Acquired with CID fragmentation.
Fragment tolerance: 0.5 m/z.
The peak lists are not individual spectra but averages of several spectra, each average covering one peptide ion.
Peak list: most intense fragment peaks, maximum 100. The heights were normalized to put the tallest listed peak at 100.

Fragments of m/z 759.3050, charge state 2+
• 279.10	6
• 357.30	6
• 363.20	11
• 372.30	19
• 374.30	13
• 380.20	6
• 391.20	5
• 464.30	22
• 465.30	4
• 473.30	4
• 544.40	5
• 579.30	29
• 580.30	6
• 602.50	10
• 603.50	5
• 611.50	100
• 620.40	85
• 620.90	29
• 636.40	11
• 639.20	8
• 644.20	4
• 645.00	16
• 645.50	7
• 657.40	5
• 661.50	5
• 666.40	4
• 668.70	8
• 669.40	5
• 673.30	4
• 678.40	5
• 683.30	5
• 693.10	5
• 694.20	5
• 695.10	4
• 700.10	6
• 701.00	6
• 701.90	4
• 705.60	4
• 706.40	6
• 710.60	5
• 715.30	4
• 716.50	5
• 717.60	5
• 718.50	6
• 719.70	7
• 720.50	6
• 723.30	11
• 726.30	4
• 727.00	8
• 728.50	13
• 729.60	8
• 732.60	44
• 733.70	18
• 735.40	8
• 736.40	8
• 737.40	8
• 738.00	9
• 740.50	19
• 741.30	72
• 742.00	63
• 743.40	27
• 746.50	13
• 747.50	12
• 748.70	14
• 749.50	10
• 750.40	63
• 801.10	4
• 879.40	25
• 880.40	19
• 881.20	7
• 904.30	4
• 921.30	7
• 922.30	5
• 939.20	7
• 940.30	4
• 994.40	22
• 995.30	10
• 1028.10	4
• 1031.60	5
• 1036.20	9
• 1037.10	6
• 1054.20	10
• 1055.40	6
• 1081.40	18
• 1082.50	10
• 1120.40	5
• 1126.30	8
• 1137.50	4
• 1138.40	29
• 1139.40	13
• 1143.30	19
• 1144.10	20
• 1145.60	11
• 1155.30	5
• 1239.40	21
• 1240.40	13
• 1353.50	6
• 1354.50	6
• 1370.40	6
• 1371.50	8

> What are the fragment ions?
  279.10 b2
  363.20 y3
  374.30 y6-H2O++
  380.20 b3
  464.30 y4
  465.30 y4 iso1
  579.30 y5
  580.30 y5 iso1
  611.50 y11-H2O++
  620.40 y11++
  639.20 b6
  750.40 p-H2O++
  879.40 y7
  921.30 b8-H2O
  994.40 y8
  995.30 y8 iso1
  1081.40 y9
  1082.50 y9 iso1
  1120.40 y10-H2O
  1137.50 b10-H2O
  1138.40 y10 or b10-NH3
  1239.40 y11
  1240.40 y11 iso1
  1353.50 b12-H2O
  1371.50 b12

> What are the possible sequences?
YDTGSDNWDTSEK 99%